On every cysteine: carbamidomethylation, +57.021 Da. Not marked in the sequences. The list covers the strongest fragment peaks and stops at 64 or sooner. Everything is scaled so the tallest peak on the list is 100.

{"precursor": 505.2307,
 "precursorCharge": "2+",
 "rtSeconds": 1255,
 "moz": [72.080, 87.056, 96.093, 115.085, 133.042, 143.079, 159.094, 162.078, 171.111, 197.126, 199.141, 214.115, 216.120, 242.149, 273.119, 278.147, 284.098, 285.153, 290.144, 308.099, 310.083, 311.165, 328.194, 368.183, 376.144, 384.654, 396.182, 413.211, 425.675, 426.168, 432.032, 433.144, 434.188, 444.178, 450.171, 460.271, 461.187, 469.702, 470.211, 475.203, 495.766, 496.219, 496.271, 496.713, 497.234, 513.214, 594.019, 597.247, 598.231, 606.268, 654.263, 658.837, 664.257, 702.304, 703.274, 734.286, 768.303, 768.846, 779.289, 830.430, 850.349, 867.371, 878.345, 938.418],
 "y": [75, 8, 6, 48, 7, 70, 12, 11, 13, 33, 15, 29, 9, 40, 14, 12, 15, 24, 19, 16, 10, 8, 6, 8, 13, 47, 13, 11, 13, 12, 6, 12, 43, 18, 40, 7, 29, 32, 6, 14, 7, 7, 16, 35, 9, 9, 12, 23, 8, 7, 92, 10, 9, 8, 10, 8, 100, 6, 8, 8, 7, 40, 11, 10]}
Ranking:
1. AAVNGFCDR - very high, 99%
Modified residues: only the fixed ones | Molecular formula: C41H64N14O14S | Calculated mass: 1008.4447 Da | Error: +2.1 ppm | Explained intensity: 73% | Cleavages seen: 7 of 8 | Protein match: ATP synthase subunit alpha (atp1, A0A411GRW3) | Position in protein: 450-458 | Measured neutral mass: 1008.447 Da | Peptide ends: one end was not made by the enzyme | Residues the ladder does not order: D8-R9
What each peak is:
72.08 V immonium
87.06 N immonium
115.09 a2
133.04 C(cam) immonium
143.08 b2
171.11 internal-AV
214.12 internal-VN
242.15 b3
273.12 y2-NH3
285.15 internal-AVN
290.14 y2
376.14 y6-NH3++
384.65 y6++
396.18 b5-NH3
413.21 b5
425.68 y7-NH3++
433.14 y3-NH3
434.19 y7++
450.17 y3
461.19 y8-NH3++
469.70 y8++
496.22 prec-H2O++
496.71 prec-NH3++
597.25 y4
654.26 y5
702.30 b7-H2O
703.27 b7-NH3
768.30 y6
850.35 y7-NH3
867.37 y7
938.42 y8

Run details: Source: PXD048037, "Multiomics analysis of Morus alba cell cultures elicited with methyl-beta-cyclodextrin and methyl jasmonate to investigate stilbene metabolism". The sample was sourced from Morus alba. Digestion enzyme: trypsin. The fragmentation method was CID, and the measurements were made on 6550 iFunnel Q-TOF LC/MS.